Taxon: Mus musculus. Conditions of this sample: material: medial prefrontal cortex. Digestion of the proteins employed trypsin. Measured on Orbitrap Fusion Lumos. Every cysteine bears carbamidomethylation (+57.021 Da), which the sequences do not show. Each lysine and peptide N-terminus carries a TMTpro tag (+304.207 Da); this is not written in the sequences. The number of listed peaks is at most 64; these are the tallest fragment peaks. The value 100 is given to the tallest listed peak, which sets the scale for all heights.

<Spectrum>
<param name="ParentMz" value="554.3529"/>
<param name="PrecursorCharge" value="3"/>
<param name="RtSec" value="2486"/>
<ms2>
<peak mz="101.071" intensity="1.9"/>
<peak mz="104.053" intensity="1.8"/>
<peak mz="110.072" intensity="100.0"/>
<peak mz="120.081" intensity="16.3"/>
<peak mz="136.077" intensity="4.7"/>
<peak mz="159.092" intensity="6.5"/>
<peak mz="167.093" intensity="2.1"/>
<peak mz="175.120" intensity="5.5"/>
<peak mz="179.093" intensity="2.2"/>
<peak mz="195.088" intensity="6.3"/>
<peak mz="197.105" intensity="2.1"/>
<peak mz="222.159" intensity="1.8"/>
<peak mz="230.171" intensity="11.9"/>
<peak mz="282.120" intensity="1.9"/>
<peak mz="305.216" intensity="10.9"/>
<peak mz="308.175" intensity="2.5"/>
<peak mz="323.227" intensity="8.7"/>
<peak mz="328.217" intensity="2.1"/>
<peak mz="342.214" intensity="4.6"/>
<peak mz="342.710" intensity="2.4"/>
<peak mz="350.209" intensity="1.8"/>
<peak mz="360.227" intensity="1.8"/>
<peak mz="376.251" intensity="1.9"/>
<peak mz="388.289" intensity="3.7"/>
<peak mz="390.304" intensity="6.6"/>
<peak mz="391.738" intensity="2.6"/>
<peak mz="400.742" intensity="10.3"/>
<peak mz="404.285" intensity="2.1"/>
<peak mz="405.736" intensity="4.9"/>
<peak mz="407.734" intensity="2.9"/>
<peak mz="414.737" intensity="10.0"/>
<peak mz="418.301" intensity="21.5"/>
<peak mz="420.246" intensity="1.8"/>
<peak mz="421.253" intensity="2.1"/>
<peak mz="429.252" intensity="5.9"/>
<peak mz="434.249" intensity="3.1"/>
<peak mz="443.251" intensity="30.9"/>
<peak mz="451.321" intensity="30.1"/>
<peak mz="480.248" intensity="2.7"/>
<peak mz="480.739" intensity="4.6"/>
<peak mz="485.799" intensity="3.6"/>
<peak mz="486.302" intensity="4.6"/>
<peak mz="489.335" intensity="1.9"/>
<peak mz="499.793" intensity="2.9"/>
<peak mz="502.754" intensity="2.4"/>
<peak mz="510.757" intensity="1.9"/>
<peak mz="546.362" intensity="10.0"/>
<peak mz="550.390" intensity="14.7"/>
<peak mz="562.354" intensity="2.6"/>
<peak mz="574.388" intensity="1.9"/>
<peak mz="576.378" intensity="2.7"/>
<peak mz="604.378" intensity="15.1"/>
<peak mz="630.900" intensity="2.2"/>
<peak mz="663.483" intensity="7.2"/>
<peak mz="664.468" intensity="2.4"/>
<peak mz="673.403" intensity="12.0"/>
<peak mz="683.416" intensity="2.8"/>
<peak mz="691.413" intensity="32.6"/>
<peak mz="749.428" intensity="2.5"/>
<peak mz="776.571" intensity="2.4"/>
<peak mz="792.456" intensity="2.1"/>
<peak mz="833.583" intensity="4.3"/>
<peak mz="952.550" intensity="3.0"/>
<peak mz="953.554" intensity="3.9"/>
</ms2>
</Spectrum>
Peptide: IWSHGLLVK, 99%
Elemental formula: C67[13C]14H131N15[15N]4O17; Calculated mass: 1660.0321 Da; Backbone bonds with an ion: 8 of 8; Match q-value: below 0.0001; Source protein: DENN domain-containing protein 5B (Dennd5b, A2RSQ0); Location: 788-796; Organism: Mus musculus; Measured neutral mass: 1660.037 Da; Residues the ladder does not order: none
Peak annotations: Imm-H 110.07; Imm-W 159.09; HG-CO internal 167.09; HG internal 195.09; SHG internal 282.12; cleaved tag 305.22; HGL internal 308.18; a1+ 390.30; b4-H2O++ 405.74; b4++ 414.74; b1+ 418.30; b5-H2O++ 434.25; b5++ 443.25; y1+ 451.32; b6++ 499.79; y2+ 550.39; a2+ 576.38; b2+ 604.38; y3+ 663.48; b3-H2O+ 673.40; b3+ 691.41; y4+ 776.57; y5+ 833.58